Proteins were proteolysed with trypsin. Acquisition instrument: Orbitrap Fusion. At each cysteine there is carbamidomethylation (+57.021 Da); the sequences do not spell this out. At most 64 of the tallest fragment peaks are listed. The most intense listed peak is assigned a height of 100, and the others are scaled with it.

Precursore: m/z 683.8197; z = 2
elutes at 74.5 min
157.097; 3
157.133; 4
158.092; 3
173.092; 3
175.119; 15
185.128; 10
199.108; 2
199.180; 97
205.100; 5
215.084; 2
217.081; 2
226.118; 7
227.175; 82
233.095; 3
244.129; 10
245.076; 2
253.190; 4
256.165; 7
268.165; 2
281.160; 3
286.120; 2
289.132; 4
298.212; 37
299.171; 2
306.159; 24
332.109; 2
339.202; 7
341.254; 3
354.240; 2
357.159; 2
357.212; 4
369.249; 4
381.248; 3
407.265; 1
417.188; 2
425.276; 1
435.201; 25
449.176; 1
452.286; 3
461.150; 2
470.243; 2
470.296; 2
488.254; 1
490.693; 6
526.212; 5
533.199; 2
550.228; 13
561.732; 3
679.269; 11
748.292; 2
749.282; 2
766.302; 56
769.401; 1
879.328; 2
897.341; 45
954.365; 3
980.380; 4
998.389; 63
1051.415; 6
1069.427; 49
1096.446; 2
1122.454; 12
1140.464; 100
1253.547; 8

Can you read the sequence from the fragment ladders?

The precursor ion at m/z 683.8197 carries charge 2+, so its neutral mass is 1365.625 Da.

In the y series, reading runs from the C-terminus and begins at water plus a proton (19.018):
y1 175.119: +156.101 = R
y2 306.159: +131.040 = M
y3 435.201: +129.042 = E
y4 550.228: +115.027 = D
y5 679.269: +129.041 = E
y6 766.302: +87.033 = S
y7 897.341: +131.039 = M
y8 998.389: +101.048 = T
y9 1069.427: +71.038 = A
y10 1140.464: +71.037 = A
y11 1253.547: +113.083 = L/I
MH+ exceeds the last y ion by 113.09, corresponding to L/I

Take a proton (1.007) as the start and read the b series from the N-terminus:
b2 227.175: +226.168 = possibly L/I + L/I
b3 298.212: +71.037 = A
b4 369.249: +71.037 = A
b5 470.296: +101.047 = T

The matching peptide is LLAATMSEDEMR; 1365.627 Da is its calculated mass. The steps do not tell L from I, so the letters chosen there are not shown by the ladders.

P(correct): 99%
Labelled peaks: 157.133: int LA-CO, 158.092: y1-NH3, 173.092: int AT, 175.119: y1, 185.128: int LA, 199.180: a2, 205.100: int TM-CO, 215.084: int TM-H2O, 217.081: int SE, 226.118: int AAT-H2O, 227.175: b2, 233.095: int TM, 244.129: int AAT, 245.076: int ED, 256.165: int LAA, 289.132: y2-NH3, 298.212: b3, 306.159: y2, 332.109: int SED, 341.254: a4, 357.212: int LAAT, 369.249: b4, 417.188: y3-H2O, 435.201: y3, 449.176: y7++, 452.286: b5-H2O, 461.150: int SEDE, 470.296: b5, 490.693: y8-H2O++, 526.212: y9-H2O++, 533.199: y4-NH3, 550.228: y4, 561.732: y10-H2O++, 679.269: y5, 748.292: y6-H2O, 749.282: y6-NH3, 766.302: y6, 879.328: y7-H2O, 897.341: y7, 980.380: y8-H2O, 998.389: y8, 1051.415: y9-H2O, 1069.427: y9, 1122.454: y10-H2O, 1140.464: y10, 1253.547: y11